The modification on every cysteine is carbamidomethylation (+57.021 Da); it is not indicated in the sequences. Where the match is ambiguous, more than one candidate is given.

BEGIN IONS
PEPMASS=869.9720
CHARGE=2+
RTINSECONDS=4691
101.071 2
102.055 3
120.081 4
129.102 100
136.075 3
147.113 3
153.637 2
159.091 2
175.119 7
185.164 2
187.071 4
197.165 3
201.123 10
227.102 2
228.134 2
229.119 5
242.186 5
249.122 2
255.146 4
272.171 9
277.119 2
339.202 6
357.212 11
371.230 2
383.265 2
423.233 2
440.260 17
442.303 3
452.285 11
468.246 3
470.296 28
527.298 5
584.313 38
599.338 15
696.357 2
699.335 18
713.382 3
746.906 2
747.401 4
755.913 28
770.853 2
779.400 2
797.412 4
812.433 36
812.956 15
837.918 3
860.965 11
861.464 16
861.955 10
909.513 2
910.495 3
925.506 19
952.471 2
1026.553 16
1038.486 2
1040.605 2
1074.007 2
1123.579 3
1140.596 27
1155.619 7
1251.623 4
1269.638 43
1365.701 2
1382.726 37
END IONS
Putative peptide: DLKLENTLLDGSPAPR
Estimated confidence: 0.99
Theoretical neutral mass: 1737.9261 Da; Mass error: +1.9 ppm; Explained intensity: 72%; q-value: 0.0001; Precursor neutral mass: 1737.929 Da
Annotated peaks: 102.06 (immonium E), 175.12 (y1), 201.12 (a2), 229.12 (b2), 242.19 (LK internal), 255.15 (y2-NH3), 272.17 (y2), 339.20 (b3-H2O), 357.21 (b3), 371.23 (KLE internal), 423.23 (y4-NH3), 440.26 (y4), 442.30 (a4), 452.29 (b4-H2O), 470.30 (b4), 527.30 (y5), 584.31 (y6), 599.34 (b5), 696.36 (b6-NH3), 699.34 (y7), 713.38 (b6), 746.91 (y14-H2O^2+), 747.40 (y14-NH3^2+), 755.91 (y14^2+), 812.43 (y8), 860.97 (p-H2O^2+), 861.46 (p-NH3^2+), 910.50 (b8-NH3), 925.51 (y9), 1026.55 (y10), 1040.61 (b9), 1123.58 (y11-NH3), 1140.60 (y11), 1155.62 (b10), 1251.62 (y12-H2O), 1269.64 (y12), 1365.70 (y13-NH3), 1382.73 (y13)

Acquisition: The sample comes from Marchantia polymorpha. Conditions of this sample: run type: fraction series; material: thallus with rhizoids; pooled conditions: Tak-1, Tak-2, Mpfer-1, Mpmri-1; extract: strong cation exchange fractionation; fraction: SCX fraction 6. The digesting enzyme was trypsin. Peptides were fragmented with HCD and the spectra were recorded on Q Exactive Plus.